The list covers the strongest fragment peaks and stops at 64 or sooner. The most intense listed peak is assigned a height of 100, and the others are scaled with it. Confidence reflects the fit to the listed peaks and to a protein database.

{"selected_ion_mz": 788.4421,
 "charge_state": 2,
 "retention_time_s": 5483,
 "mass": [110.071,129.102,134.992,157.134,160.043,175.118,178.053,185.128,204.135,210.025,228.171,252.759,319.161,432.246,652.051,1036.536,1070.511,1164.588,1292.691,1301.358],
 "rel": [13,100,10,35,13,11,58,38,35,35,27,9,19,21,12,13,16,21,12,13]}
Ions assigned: {"y2 +GK": 204.135, "y3 +D": 319.161, "y4 +L": 432.246, "y9": 1036.536, "y10 +Q": 1164.588, "y11 +K": 1292.691, "b2 +AI": 185.128, "y1-H2O": 129.102, "a2": 157.134}
Suggested sequence: AIVKQEYQAILDGK - high, 99%
Modified residues: none | Elemental formula: C71H118N18O22 | Backbone bonds with an ion: 7 of 13 | Taxon: Leishmania tarentolae | Order taken from the database: A1-I2, E6-I10, G13-K14

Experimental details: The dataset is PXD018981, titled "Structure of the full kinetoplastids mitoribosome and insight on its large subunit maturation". The study covers Leishmania tarentolae and Trypanosoma cruzi cruzi. Peptides were generated by digestion with trypsin. MS/MS on Q Exactive, fragmentation by HCD.